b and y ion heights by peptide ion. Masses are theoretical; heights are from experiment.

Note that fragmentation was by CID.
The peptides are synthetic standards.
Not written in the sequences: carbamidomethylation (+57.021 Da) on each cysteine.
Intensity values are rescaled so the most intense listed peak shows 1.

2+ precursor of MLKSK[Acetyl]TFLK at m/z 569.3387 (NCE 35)
447.2764, 1.00 "y7²⁺"
765.4505, 0.49 "y6"
893.5455, 0.33 "y7"
503.8184, 0.14 "y8²⁺"
991.5645, 0.12 "b8"
678.4185, 0.07 "y5"
260.1969, 0.05 "y2"
1006.6295, 0.05 "y8"
508.3130, 0.04 "y4"
878.4804, 0.04 "b7"
245.1318, 0.03 "b2"
407.2653, 0.03 "y3"
460.2588, 0.03 "b4"
731.4120, 0.03 "b6"
373.2268, 0.02 "b3"
630.3643, 0.02 "b5"
439.7439, 0.01 "b7²⁺"

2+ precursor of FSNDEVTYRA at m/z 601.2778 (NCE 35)
510.2671, 1.00 "y4"
556.7540, 0.99 "b9²⁺"
609.3355, 0.60 "y5"
593.2202, 0.45 "b5"
967.4479, 0.40 "y8"
409.2194, 0.36 "y3"
738.3781, 0.33 "y6"
692.2886, 0.26 "b6"
853.4050, 0.24 "y7"
464.1776, 0.19 "b4"
235.1077, 0.12 "b2"
246.1561, 0.12 "y2"
484.2276, 0.12 "y8²⁺"
1054.4800, 0.11 "y9"
793.3363, 0.07 "b7"
956.3996, 0.07 "b8"
527.7437, 0.06 "y9²⁺"
349.1506, 0.05 "b3"
369.6927, 0.02 "y6²⁺"
427.2061, 0.02 "y7²⁺"

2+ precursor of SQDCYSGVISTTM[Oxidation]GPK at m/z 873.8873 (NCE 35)
737.3498, 1.00 "y7"
850.4339, 0.88 "y8"
1093.5558, 0.46 "y11"
1010.4247, 0.37 "b9"
1006.5237, 0.35 "y10"
897.3407, 0.22 "b8"
650.3178, 0.17 "y6"
1256.6191, 0.14 "y12"
654.2188, 0.11 "b5"
949.5023, 0.10 "y9"
549.2701, 0.09 "y5"
741.2509, 0.09 "b6"
1531.6768, 0.09 "y14"
766.3420, 0.08 "y14²⁺"
1097.4568, 0.06 "b10"
1416.6498, 0.06 "y13"
798.2723, 0.05 "b7"
491.1555, 0.04 "b4"
830.3713, 0.04 "y15²⁺"
301.1870, 0.03 "y3"
331.1248, 0.03 "b3"
448.2224, 0.03 "y4"
1198.5045, 0.03 "b11"
1446.5875, 0.03 "b13"
708.8285, 0.02 "y13²⁺"

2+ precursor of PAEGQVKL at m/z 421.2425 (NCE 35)
673.3879, 1.00 "y6"
582.2882, 0.99 "b6"
744.4250, 0.51 "y7"
169.0972, 0.40 "b2"
544.3453, 0.38 "y5"
260.1969, 0.34 "y2"
710.3832, 0.29 "b7"
298.1397, 0.26 "b3"
483.2198, 0.24 "b5"
355.1612, 0.21 "b4"
359.2653, 0.11 "y3"
132.1019, 0.08 "y1"
372.7162, 0.04 "y7²⁺"
487.3239, 0.03 "y4"

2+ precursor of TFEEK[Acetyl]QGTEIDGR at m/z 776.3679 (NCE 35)
747.3632, 1.00 "y7"
875.4218, 0.64 "y8"
347.1674, 0.31 "y3"
1045.5272, 0.31 "y9"
589.2940, 0.29 "y5"
805.3727, 0.28 "b6"
1174.5698, 0.28 "y10"
460.2514, 0.27 "y4"
677.3141, 0.26 "b5"
1205.5685, 0.26 "b10"
652.3099, 0.22 "y11²⁺"
1320.5955, 0.19 "b11"
690.3417, 0.17 "y6"
1092.4844, 0.17 "b9"
1303.6124, 0.17 "y11"
232.1404, 0.13 "y2"
963.4418, 0.10 "b8"
507.2086, 0.08 "b4"
378.1660, 0.07 "b3"
862.3941, 0.06 "b7"
249.1234, 0.05 "b2"
587.7886, 0.05 "y10²⁺"
523.2673, 0.04 "y9²⁺"
725.8441, 0.04 "y12²⁺"
1377.6168, 0.02 "b12"

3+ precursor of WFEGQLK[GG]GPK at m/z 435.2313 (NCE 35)
301.1870, 1.00 "y3"
559.3036, 0.99 "y9²⁺"
543.3250, 0.56 "y4"
485.7694, 0.43 "y8²⁺"
421.2481, 0.32 "y7²⁺"
244.1656, 0.20 "y2"
334.1550, 0.19 "b2"
656.4090, 0.19 "y5"
463.1976, 0.18 "b3"
502.2534, 0.16 "b7²⁺"
648.2776, 0.14 "b5"
328.7081, 0.13 "y5²⁺"
272.1661, 0.12 "y4²⁺"
520.2191, 0.11 "b4"
579.2905, 0.09 "b9²⁺"
761.3617, 0.08 "b6"
530.7642, 0.06 "b8²⁺"
147.1128, 0.05 "y1"
392.7374, 0.04 "y6²⁺"
841.4890, 0.02 "y7"

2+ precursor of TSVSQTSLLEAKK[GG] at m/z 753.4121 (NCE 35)
702.4145, 1.00 "y5"
589.3304, 0.88 "y4"
1003.5782, 0.78 "y8"
902.5306, 0.70 "y7"
460.2878, 0.67 "y3"
659.3723, 0.41 "y11²⁺"
1218.6688, 0.40 "y10"
815.4985, 0.39 "y6"
389.2507, 0.38 "y2"
261.1557, 0.32 "y1"
609.8381, 0.30 "y10²⁺"
1131.6368, 0.17 "y9"
917.4938, 0.11 "b9"
1245.6685, 0.11 "b12"
604.2937, 0.10 "b6"
1046.5364, 0.10 "b10"
804.4098, 0.09 "b8"
1117.5735, 0.09 "b11"
503.2460, 0.07 "b5"
375.1874, 0.04 "b4"
451.7689, 0.03 "y7²⁺"
566.3220, 0.03 "y9²⁺"
691.3257, 0.03 "b7"
288.1554, 0.02 "b3"
1317.7373, 0.02 "y11"
623.3379, 0.01 "b12²⁺"

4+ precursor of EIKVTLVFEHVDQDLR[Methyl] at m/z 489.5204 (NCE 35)
586.7884, 1.00 "y9²⁺"
636.3226, 0.31 "y10²⁺"
424.5508, 0.30 "y10³⁺"
392.2524, 0.17 "b7²⁺"
462.2455, 0.05 "y11³⁺"
513.2542, 0.05 "y8²⁺"
302.2187, 0.04 "y2"
470.9258, 0.04 "b12³⁺"
513.6119, 0.03 "b13³⁺"
684.4291, 0.03 "b6"
692.8646, 0.03 "y11²⁺"
417.2456, 0.02 "y3"
342.7182, 0.01 "b6²⁺"
448.7329, 0.01 "y7²⁺"
465.7866, 0.01 "b8²⁺"
551.9543, 0.01 "b14³⁺"
571.3450, 0.01 "b5"
648.3715, 0.01 "b11²⁺"

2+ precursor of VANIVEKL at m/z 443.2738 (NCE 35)
488.3079, 1.00 "y4"
715.4349, 0.93 "y6"
398.2398, 0.46 "b4"
754.4457, 0.31 "b7"
377.7265, 0.29 "b7²⁺"
171.1128, 0.28 "b2"
285.1557, 0.26 "b3"
601.3920, 0.26 "y5"
389.2395, 0.23 "y3"
626.3508, 0.22 "b6"
497.3082, 0.19 "b5"
260.1969, 0.17 "y2"
786.4720, 0.16 "y7"
358.2211, 0.12 "y6²⁺"
132.1019, 0.06 "y1"
393.7396, 0.03 "y7²⁺"

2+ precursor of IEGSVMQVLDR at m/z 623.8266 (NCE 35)
1004.5193, 1.00 "y9"
761.3975, 0.89 "y6"
860.4658, 0.30 "y7"
502.2984, 0.29 "y4"
403.2299, 0.23 "y3"
243.1339, 0.21 "b2"
567.2846, 0.18 "y10²⁺"
290.1459, 0.17 "y2"
630.3569, 0.17 "y5"
486.2558, 0.16 "b5"
745.3549, 0.12 "b7"
844.4233, 0.11 "b8"
957.5074, 0.11 "b9"
947.4979, 0.09 "y8"
1133.5619, 0.07 "y10"
300.1554, 0.06 "b3"
387.1874, 0.06 "b4"
430.7366, 0.05 "y7²⁺"
1072.5343, 0.05 "b10"
381.2024, 0.04 "y6²⁺"
617.2963, 0.04 "b6"
474.2526, 0.03 "y8²⁺"
315.6821, 0.01 "y5²⁺"

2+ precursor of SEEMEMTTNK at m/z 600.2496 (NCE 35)
983.4172, 1.00 "y8"
723.3342, 0.58 "y6"
854.3746, 0.58 "y7"
463.2511, 0.48 "y4"
217.0819, 0.34 "b2"
594.2916, 0.34 "y5"
346.1245, 0.31 "b3"
362.2034, 0.29 "y3"
737.2480, 0.28 "b6"
477.1650, 0.24 "b4"
838.2957, 0.19 "b7"
492.2122, 0.12 "y8²⁺"
261.1557, 0.11 "y2"
556.7336, 0.08 "y9²⁺"
939.3434, 0.06 "b8"
1053.3864, 0.06 "b9"
297.6494, 0.05 "y5²⁺"
427.6910, 0.05 "y7²⁺"
606.2076, 0.05 "b5"

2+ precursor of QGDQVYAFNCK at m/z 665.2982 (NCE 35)
802.3552, 1.00 "y6"
639.2919, 0.51 "y5"
568.2548, 0.32 "y4"
421.1864, 0.21 "y3"
901.4236, 0.17 "y7"
528.2413, 0.09 "b5"
301.1143, 0.06 "b3"
307.1435, 0.06 "y2"
1029.4822, 0.06 "y8"
691.3046, 0.04 "b6"
762.3417, 0.04 "b7"
909.4101, 0.04 "b8"
1144.5092, 0.04 "y9"
429.1729, 0.02 "b4"